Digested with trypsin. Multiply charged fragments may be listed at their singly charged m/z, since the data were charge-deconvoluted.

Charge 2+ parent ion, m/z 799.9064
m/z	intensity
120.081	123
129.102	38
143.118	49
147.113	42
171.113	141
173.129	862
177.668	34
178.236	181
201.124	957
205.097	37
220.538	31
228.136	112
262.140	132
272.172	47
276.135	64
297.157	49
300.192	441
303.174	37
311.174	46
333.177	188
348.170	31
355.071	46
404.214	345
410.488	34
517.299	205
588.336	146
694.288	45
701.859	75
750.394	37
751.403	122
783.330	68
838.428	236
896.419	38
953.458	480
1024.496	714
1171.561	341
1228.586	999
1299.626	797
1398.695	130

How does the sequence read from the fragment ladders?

The precursor ion at m/z 799.9064 carries charge 2+, so its neutral mass is 1597.798 Da.

Here is the y series, read from the C-terminus and starting from water plus a proton (19.018):
y1 147.113: +128.095 = K
y2 262.140: +115.027 = D
y3 333.177: +71.037 = A
y4 404.214: +71.037 = A
y5 517.299: +113.085 = L/I
y6 588.336: +71.037 = A
y7 751.403: +163.067 = Y
y8 838.428: +87.025 = S
y9 953.458: +115.030 = D
y10 1024.496: +71.038 = A
y11 1171.561: +147.065 = F
y12 1228.586: +57.025 = G
y13 1299.626: +71.040 = A
y14 1398.695: +99.069 = V
Intact peptide (MH+) less the final y ion: 200.11 = possibly L/I + S, or T + V

b series, read from the N-terminus, beginning at a proton (1.007):
b2 201.124: +200.117 = possibly L/I + S, or T + V
b3 300.192: +99.068 = V

Together the steps give <200.117>VAGFADSYALAADK, with each open stretch written as its mass. Leu and Ile weigh the same, so both are written L.

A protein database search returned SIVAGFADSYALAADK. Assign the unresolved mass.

Gap 200.117 -> SI (200.116)
Calculated mass 1597.799 Da; observed 1597.798 Da.

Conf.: 0.99
Peaks accounted for: immonium F (120.081); y(1)-H2O (129.102); VA-CO internal (143.118); y(1) (147.113); VA internal (171.113); a(2) (173.129); b(2) (201.124); GF internal (205.097); VAG internal (228.136); y(2) (262.140); AGF internal (276.135); b(3) (300.192); y(3) (333.177); y(4) (404.214); y(5) (517.299); y(6) (588.336); y(7) (751.403); y(8) (838.428); y(9) (953.458); y(10) (1024.496); y(11) (1171.561); y(12) (1228.586); y(13) (1299.626); y(14) (1398.695)